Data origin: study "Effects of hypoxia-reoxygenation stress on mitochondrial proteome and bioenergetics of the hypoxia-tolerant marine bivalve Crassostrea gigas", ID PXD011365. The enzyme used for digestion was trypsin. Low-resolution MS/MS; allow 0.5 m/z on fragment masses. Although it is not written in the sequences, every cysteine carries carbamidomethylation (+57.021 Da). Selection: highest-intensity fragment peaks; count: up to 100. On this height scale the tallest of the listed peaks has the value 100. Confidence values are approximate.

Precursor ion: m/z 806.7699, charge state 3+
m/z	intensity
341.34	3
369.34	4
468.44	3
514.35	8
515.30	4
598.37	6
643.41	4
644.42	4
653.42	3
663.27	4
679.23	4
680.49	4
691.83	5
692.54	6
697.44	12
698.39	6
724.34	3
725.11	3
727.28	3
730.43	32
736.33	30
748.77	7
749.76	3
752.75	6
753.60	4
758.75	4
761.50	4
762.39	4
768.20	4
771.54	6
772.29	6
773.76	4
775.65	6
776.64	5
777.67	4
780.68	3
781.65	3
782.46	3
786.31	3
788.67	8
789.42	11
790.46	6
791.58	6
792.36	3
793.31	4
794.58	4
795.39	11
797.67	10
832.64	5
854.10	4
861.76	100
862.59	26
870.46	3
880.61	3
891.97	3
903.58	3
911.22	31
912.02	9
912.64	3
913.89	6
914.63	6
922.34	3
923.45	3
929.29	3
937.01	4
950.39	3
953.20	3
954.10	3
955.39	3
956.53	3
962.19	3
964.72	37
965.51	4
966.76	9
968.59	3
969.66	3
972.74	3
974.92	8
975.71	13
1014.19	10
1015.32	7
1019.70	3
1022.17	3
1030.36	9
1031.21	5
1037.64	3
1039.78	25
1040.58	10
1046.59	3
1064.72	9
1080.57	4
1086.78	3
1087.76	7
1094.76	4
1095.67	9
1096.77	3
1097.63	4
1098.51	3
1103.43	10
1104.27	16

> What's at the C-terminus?
The residue is lysine (K).

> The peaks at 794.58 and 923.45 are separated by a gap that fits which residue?
The difference is 128.87, which corresponds to glutamate (E), residue mass 129.04.

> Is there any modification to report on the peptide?
No, none to report.

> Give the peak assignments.
b3 at 341.34 | b5 at 598.37 | y5 at 653.42 | b6 at 697.44 | b6+i at 698.39 | y18(3+) at 736.33 | b7 at 794.58 | y14(2+) at 861.76 | y15(2+) at 911.22 | b8 at 923.45 | y17(2+) at 1039.78 | y18(2+) at 1103.43

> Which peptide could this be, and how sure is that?
VIQEQVPELPEDLKFFVYPK (confidence 99%)